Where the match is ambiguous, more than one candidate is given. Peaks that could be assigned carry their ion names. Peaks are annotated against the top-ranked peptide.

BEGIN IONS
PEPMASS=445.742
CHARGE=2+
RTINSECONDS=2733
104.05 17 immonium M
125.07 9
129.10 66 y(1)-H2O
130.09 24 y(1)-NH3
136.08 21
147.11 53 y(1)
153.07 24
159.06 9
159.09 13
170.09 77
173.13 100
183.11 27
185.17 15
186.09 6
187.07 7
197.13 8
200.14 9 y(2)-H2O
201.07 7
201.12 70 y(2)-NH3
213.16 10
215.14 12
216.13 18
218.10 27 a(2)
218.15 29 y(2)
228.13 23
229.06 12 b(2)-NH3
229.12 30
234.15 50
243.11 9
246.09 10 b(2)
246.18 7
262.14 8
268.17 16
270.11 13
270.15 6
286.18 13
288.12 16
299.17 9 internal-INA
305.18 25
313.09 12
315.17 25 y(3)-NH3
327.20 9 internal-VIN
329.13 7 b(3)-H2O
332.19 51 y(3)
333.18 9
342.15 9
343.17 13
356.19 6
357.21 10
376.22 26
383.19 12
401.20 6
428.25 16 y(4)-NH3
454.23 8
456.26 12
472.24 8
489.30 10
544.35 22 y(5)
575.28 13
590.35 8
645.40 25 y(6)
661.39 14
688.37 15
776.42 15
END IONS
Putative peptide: NMTVINAK (0.99)
Modified residues: none
Elemental formula: C37H67N11O12S
Explained intensity: 38%
Cleavages seen: 5 of 7
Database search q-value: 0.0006
Taxon: Fusobacterium nucleatum
Order not fixed by the main ion series: N1-M2, V4-I5

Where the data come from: Derived from Fusobacterium nucleatum subsp. nucleatum ATCC 23726. Experimental condition: strain: ATCC 23726; material: cells; genome: NZ_CP028109.1. Digestion of the proteins employed trypsin. Precursors were fragmented using HCD; instrument: Orbitrap Fusion.